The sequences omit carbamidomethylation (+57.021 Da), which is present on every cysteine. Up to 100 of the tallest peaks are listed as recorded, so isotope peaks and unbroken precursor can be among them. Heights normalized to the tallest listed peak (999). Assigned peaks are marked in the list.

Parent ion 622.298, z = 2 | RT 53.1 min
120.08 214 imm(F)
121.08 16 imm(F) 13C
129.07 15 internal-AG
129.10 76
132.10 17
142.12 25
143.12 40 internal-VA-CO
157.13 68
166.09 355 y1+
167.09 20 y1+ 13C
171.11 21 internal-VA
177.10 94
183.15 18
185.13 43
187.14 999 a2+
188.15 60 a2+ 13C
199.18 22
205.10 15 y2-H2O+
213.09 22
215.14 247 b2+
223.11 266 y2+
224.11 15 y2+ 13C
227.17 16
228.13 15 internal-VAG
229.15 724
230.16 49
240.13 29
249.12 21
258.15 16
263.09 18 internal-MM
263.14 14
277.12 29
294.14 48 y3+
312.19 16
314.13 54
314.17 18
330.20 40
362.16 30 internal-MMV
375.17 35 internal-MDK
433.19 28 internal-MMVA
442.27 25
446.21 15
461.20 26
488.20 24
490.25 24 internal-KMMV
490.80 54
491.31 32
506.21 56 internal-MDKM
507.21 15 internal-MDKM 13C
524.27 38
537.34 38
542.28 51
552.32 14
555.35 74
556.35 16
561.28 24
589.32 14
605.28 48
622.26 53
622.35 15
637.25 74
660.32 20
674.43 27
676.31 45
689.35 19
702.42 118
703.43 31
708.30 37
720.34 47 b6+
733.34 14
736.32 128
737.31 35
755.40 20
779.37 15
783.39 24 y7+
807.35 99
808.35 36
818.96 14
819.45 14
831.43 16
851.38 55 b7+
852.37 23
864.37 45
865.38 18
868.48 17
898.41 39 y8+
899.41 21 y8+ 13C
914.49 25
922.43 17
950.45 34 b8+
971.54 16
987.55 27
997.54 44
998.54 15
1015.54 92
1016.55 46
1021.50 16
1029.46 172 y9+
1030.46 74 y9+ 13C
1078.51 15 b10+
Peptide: TIMDKMMVAGF
How sure: 0.99
Close rivals: none
Molecular formula: C54H90N12O15S3
Calculated mass: 1242.5811 Da
Backbone bonds with an ion: 8 of 10
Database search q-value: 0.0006
Protein's organism: Homo sapiens
Observed mass: 1242.581 Da
Termini: one end was not made by the enzyme

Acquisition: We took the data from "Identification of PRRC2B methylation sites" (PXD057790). Organism(s): Homo sapiens. Anti-HA immunoprecipitation from HEK 293T cells; S-trap digestion with chymotrypsin, reduction and alkylation, Oasis HLB cleanup; nanoAcquity nanoLC on Q Exactive Plus, DDA Top10; Proteome Discoverer search for arginine methylation. Sample details: strain: HEK 293T; extract: chymotrypsin digest. The digesting enzyme was chymotrypsin. Ions fragmented via HCD.